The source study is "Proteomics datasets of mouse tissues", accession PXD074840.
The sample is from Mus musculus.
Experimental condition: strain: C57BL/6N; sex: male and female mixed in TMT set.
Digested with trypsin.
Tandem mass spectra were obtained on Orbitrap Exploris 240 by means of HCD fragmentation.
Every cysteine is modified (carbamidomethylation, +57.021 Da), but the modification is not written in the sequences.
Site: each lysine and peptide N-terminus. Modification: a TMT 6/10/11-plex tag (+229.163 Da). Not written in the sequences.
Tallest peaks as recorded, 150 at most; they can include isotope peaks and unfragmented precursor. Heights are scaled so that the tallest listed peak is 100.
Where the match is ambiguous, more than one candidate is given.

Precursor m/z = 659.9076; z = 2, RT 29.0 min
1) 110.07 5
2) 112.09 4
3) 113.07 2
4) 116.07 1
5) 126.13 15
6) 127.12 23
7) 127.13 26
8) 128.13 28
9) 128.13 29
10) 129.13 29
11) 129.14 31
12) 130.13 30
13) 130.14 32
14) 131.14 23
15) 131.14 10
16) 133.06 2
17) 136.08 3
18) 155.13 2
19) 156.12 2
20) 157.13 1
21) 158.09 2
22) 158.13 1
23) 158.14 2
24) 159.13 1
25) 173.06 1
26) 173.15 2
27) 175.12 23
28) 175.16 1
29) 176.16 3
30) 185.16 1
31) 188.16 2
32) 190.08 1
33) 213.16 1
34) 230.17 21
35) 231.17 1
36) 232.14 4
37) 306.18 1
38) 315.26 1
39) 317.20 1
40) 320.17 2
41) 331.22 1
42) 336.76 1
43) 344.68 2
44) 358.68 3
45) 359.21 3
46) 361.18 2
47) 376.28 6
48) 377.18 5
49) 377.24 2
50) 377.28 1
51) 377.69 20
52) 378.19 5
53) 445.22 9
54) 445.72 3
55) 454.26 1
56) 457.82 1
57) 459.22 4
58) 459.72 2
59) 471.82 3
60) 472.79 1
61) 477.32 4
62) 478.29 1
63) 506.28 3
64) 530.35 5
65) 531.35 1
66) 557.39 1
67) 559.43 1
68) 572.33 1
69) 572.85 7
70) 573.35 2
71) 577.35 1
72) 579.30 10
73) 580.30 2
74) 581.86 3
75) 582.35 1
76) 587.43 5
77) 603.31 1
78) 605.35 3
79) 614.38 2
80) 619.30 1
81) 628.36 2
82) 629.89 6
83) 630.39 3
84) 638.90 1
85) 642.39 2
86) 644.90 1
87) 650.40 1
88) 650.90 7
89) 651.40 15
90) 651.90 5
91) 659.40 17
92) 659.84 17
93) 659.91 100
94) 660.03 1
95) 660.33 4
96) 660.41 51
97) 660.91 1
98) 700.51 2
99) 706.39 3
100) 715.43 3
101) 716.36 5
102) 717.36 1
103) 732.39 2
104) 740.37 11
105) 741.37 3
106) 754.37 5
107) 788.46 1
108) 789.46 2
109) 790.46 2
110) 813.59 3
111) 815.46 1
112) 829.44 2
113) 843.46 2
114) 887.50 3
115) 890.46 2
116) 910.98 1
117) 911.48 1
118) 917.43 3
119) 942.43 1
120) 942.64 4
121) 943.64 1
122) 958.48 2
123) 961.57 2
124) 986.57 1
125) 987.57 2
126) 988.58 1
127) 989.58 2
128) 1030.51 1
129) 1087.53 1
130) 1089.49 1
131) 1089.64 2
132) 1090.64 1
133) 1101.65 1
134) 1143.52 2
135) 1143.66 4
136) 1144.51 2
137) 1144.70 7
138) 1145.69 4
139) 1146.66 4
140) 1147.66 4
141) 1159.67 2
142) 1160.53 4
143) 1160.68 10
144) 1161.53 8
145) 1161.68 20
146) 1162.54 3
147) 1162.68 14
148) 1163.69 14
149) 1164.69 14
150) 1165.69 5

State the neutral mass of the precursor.
1317.801 Da; that is (m/z − 1.00728) times 2.

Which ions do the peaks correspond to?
{"175.12": "y1 +R", "377.18": "y3 +SD", "619.30": "y5 +LE", "732.39": "y6 +I", "587.43": "b1 +K", "700.51": "b2 +I", "813.59": "b3 +L", "942.64": "b4 +E", "471.82": "b4^2", "1144.70": "b6 +SD", "572.85": "b6^2", "158.09": "y1-NH3", "559.43": "a1", "650.90": "precursor-H2O^2", "651.40": "precursor-NH3^2", "659.91": "precursor^2", "112.09": "immonium R-NH3", "230.17": "intact tag", "126.13": "reporter ion", "127.12": "reporter ion", "127.13": "reporter ion", "128.13": "reporter ion", "128.13": "reporter ion", "129.13": "reporter ion", "129.14": "reporter ion", "130.13": "reporter ion", "130.14": "reporter ion", "131.14": "reporter ion", "131.14": "reporter ion", "231.17": "intact tag iso1", "573.35": "b6^2 iso1", "651.90": "precursor-NH3^2 iso1", "660.41": "precursor^2 iso1", "660.91": "precursor^2 iso2", "943.64": "b4 iso1"}

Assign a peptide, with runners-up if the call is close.
KILESDR
Confidence: 0.85
Other contenders: none

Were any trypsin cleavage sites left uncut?
Total missed: 1 (after K1).

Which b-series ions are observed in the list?
b1, b2, b3, b4 and b6.